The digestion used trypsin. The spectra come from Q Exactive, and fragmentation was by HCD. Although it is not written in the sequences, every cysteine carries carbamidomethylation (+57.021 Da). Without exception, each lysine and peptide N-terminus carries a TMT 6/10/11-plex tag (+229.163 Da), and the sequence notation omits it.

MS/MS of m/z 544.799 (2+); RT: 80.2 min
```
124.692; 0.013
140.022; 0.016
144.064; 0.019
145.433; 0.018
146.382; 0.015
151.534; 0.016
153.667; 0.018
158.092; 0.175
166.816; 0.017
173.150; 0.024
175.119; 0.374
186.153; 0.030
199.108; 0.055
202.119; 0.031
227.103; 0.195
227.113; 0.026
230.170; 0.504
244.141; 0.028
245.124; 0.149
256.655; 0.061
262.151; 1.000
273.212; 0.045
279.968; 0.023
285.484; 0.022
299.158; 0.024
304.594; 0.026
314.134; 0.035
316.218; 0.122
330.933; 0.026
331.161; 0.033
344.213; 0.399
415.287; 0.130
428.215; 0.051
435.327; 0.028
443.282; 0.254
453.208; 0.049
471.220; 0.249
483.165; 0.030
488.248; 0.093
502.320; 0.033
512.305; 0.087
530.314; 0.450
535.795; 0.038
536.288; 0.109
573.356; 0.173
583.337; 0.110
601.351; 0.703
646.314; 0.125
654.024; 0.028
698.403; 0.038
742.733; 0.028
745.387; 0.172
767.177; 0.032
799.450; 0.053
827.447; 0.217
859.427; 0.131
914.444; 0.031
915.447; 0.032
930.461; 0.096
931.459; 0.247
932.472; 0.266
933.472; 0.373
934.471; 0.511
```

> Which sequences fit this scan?
NVSAPESR (secure, 99%)

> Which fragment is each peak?
175.119: y1
262.151: y2
488.248: y4
646.314: y6
745.387: y7
344.213: b1
443.282: b2
530.314: b3
601.351: b4
698.403: b5
827.447: b6
158.092: y1-NH3
244.141: y2-H2O
245.124: y2-NH3
471.220: y4-NH3
512.305: b3-H2O
583.337: b4-H2O
316.218: a1
415.287: a2
502.320: a3
573.356: a4
799.450: a6
535.795: prec-H2O(2+)
536.288: prec-NH3(2+)
199.108: int PE-CO
227.103: int PE
314.134: int PES
230.170: whole tag

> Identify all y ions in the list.
y1, y2, y4, y6 and y7.

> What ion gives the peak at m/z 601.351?
That's b4 at m/z 601.351, in other words the first 4 residues (NVSA), charge 1+.

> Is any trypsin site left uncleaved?
No missed cleavages.

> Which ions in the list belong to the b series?
b1, b2, b3, b4, b5 and b6.